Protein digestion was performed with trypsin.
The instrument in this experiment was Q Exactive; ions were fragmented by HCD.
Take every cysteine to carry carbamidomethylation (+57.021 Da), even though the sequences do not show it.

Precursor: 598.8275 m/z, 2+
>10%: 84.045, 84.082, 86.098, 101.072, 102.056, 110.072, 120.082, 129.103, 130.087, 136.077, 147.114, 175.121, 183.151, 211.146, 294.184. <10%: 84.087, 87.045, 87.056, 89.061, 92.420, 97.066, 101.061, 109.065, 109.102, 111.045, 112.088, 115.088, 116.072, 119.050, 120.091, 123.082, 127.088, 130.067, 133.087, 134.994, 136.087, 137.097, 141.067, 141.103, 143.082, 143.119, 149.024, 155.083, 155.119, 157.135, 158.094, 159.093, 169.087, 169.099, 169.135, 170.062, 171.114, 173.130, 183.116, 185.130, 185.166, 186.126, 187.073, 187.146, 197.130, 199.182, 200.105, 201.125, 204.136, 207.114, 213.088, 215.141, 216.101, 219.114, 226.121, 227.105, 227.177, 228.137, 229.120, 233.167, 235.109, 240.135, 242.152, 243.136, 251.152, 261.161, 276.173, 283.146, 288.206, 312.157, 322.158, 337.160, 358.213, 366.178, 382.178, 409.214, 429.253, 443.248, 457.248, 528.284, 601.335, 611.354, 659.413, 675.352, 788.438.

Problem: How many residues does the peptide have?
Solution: 10 amino acid residues.

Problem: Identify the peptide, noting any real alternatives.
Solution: [Gln->pyro-Glu]-QVTPLFAYFK - firm, 99%

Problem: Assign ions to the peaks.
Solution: [(84.05, "a1+"), (84.08, "immonium K-NH3"), (86.10, "immonium L/I"), (101.07, "immonium Q"), (120.08, "immonium F"), (129.10, "y1-H2O+"), (130.09, "y1-NH3+"), (136.08, "immonium Y"), (147.11, "y1+"), (183.12, "a2+"), (276.17, "y2-H2O+"), (294.18, "y2+"), (312.16, "b3+"), (358.21, "int. PLF"), (382.18, "int. FAY"), (409.21, "b4+"), (429.25, "int. PLFA"), (443.25, "y7++"), (457.25, "y3+"), (528.28, "y4+"), (675.35, "y5+"), (788.44, "y6+")]